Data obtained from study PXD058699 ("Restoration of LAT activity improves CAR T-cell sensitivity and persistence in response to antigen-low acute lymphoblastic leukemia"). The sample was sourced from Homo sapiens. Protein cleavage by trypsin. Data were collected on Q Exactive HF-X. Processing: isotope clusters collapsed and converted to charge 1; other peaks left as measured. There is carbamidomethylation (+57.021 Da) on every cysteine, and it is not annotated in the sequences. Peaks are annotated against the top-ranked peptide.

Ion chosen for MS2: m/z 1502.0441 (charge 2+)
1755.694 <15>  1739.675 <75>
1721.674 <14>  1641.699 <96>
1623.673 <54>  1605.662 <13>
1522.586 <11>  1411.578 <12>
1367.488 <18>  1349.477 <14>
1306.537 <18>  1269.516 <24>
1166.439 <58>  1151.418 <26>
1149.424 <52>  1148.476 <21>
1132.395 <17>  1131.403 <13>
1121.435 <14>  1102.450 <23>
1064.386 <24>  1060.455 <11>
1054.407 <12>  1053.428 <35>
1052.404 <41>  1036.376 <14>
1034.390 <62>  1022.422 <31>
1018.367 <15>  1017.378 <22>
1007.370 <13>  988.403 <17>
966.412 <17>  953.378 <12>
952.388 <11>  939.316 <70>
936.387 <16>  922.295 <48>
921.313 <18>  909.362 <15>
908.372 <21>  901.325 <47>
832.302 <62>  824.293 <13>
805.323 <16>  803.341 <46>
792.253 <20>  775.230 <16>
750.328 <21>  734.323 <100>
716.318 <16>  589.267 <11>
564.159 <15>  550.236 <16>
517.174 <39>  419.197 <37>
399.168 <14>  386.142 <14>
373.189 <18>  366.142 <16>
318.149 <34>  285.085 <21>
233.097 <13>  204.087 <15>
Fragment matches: 285.085 = y2; 517.174 = y4; 832.302 = y7; 564.159 = b5; 792.253 = b8; 939.316 = b9; 1052.404 = b10; 1166.439 = b11; 318.149 = y3-H3PO4; 419.197 = y4-H3PO4; 550.236 = y5-H3PO4; 734.323 = y7-H3PO4; 901.325 = y8-H3PO4; 1064.386 = y9-H3PO4; 1151.418 = y10-H3PO4; 1367.488 = y12-H3PO4; 1739.675 = y15-H3PO4; 775.230 = b8-NH3; 921.313 = b9-H2O; 922.295 = b9-NH3; 988.403 = b10-CH4SO; 1034.390 = b10-H2O; 1102.450 = b11-CH4SO; 1149.424 = b11-NH3; 233.097 = int. MT; 373.189 = int. PFQ; 589.267 = int. PFQSE
Candidates, best first: {"DDGEM[Oxidation]GGNFLNPFQSESYS[Phospho]PSMTMS[Phospho]V": "95%"}
Modifications: oxidation on M5, phosphorylation on S19 and phosphorylation on S25
Monoisotopic mass: 3002.0735 Da
Mass error: +0.1 ppm
Backbone bonds with an ion: 8 of 25
From protein: Single-stranded DNA-binding protein 2 (SSBP2, P81877)
Position in protein: 336-361
Precursor neutral mass: 3002.074 Da
Order taken from the database: D1-M5, G6-N8, P12-S19, P20-M22, T23-M24, S25-V26